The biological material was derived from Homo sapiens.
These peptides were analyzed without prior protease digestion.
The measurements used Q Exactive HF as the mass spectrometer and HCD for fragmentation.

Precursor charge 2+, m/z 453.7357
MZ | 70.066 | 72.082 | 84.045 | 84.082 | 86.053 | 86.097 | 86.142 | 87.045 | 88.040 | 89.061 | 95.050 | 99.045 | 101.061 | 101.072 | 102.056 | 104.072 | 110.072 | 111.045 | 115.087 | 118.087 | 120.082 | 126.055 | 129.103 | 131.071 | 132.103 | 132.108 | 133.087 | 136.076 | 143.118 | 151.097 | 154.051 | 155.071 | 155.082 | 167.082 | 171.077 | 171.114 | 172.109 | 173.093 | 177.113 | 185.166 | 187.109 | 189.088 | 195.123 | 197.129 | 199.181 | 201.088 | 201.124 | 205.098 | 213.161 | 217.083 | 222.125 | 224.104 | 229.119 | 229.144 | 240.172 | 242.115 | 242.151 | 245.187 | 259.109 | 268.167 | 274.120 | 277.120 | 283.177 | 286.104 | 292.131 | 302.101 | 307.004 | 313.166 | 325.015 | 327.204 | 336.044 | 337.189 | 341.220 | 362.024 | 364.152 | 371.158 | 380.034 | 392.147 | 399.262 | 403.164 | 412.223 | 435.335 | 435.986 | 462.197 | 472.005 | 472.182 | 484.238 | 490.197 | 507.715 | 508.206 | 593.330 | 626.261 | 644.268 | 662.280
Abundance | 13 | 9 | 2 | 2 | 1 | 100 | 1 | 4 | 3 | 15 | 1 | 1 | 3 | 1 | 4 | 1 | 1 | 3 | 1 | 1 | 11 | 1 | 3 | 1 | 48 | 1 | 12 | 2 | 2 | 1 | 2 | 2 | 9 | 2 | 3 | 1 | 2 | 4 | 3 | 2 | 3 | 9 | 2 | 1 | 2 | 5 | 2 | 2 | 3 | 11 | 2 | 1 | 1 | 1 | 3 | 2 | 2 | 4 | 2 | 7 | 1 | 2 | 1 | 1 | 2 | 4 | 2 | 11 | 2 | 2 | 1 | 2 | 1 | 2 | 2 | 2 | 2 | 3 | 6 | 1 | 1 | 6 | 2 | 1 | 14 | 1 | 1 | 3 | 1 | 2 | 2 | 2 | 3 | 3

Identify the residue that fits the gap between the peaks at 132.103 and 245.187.
A difference of 113.084 is observed; it matches leucine or isoleucine (L/I), residue mass 113.084.

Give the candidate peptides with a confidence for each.
SEFGSPGLL, probability 98%

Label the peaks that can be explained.
70.066 is imm. P | 84.045 is imm. E-H2O | 86.097 is imm. L/I | 102.056 is imm. E | 120.082 is imm. F | 132.103 is y1 | 143.118 is GL-CO internal | 155.082 is PG internal | 171.114 is GL internal | 189.088 is a2 | 205.098 is FG internal | 217.083 is b2 | 224.104 is GSP-H2O internal | 242.115 is GSP internal | 245.187 is y2 | 259.109 is EF-H2O internal | 268.167 is PGL internal | 274.120 is FGS-H2O internal | 277.120 is EF internal | 292.131 is FGS internal | 364.152 is b3 | 399.262 is y4 | 403.164 is b4-H2O | 490.197 is b5-H2O | 508.206 is b5 | 644.268 is b7-H2O | 662.280 is b7

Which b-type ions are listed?
b2, b3, b5 and b7.

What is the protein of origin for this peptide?
Microtubule-associated protein 1S (MAP1S, Q66K74), residues 22 to 30.